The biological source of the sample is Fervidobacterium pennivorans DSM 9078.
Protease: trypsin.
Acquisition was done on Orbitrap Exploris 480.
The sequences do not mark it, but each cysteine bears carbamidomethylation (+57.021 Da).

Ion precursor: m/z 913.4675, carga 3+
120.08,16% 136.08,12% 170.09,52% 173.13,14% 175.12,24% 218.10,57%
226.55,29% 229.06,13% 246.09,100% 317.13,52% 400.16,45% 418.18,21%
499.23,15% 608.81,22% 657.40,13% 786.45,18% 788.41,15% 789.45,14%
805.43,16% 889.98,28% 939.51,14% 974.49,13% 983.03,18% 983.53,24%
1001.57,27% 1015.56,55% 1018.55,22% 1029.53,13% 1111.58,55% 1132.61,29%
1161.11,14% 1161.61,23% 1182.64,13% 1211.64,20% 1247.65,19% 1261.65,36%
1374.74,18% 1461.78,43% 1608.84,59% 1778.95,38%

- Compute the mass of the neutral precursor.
  The neutral mass is 2737.381 Da, from (m/z − 1.00728) × 3.

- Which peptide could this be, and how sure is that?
  * NMATVGEASVGIFSLEMSKEQLIQR, 99%

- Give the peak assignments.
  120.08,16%[Imm-F] 136.08,12%[?] 170.09,52%[?] 173.13,14%[?] 175.12,24%[y1] 218.10,57%[a2]
226.55,29%[?] 229.06,13%[b2-NH3] 246.09,100%[b2] 317.13,52%[b3] 400.16,45%[b4-H2O] 418.18,21%[b4]
499.23,15%[b5-H2O] 608.81,22%[?] 657.40,13%[y5] 786.45,18%[y6] 788.41,15%[?] 789.45,14%[?]
805.43,16%[?] 889.98,28%[y15 2+] 939.51,14%[y16 2+] 974.49,13%[?] 983.03,18%[y17 2+] 983.53,24%[y17 2+ isotope]
1001.57,27%[y8] 1015.56,55%[?] 1018.55,22%[y18 2+] 1029.53,13%[?] 1111.58,55%[y20 2+] 1132.61,29%[y9]
1161.11,14%[y21 2+] 1161.61,23%[y21 2+ isotope] 1182.64,13%[?] 1211.64,20%[y22 2+] 1247.65,19%[?] 1261.65,36%[y10]
1374.74,18%[y11] 1461.78,43%[y12] 1608.84,59%[y13] 1778.95,38%[y15]

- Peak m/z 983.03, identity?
  The ion observed at m/z 983.03 is y17 2+. It represents the last 17 residues (SVGIFSLEMSKEQLIQR), charge 2+.

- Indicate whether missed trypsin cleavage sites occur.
  Cleavage did not occur after K19; the total is 1.

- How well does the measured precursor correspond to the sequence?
  Against the calculated m/z of 913.4666, the error is +1.0 ppm.